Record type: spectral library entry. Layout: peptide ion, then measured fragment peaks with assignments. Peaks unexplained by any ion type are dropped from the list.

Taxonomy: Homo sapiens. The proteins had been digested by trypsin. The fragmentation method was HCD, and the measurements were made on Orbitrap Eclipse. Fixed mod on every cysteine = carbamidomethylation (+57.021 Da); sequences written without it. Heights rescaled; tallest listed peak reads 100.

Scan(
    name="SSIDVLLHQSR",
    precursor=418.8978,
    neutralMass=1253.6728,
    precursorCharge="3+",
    m_z=[110.0711, 147.0762, 175.0714, 175.1187, 264.1387, 377.2226, 484.2708, 527.2722, 540.8138, 640.3545],
    y=[86, 42, 33, 93, 32, 32, 100, 61, 94, 50],
    annotation=["immonium H", "a2", "b2", "y1", "y4++", "y6++", "y8++", "y4", "y9++", "y5"]
)
How sure: 99%

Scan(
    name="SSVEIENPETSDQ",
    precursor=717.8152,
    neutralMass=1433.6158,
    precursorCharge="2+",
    m_z=[130.0495, 147.0760, 256.1280, 262.1033, 403.1818, 516.2713, 645.3098, 676.2784, 759.3511, 790.3177, 919.3553],
    y=[16, 30, 24, 19, 30, 20, 36, 100, 36, 31, 16],
    annotation=["y1-NH3", "y1", "b3-H2O", "y2", "b4", "b5", "b6", "y6", "b7", "y7", "y8"]
)
How sure: 99%

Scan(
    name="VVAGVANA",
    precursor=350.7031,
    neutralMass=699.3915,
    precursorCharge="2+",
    m_z=[72.0807, 87.0552, 90.0549, 171.1490, 186.0872, 187.0710, 199.1439, 204.0975, 228.1341, 258.1090, 299.1709, 299.2081, 327.2027, 398.2769, 426.2708, 497.3073],
    y=[100, 22, 15, 58, 11, 15, 28, 10, 29, 12, 11, 14, 39, 10, 32, 10],
    annotation=["immonium V", "immonium N", "y1", "a2", "y2-H2O", "y2-NH3", "b2", "y2", "int(VAG)", "y3-NH3", "int(AGVA)", "a4", "b4", "a5", "b5", "b6"]
)
How sure: 98%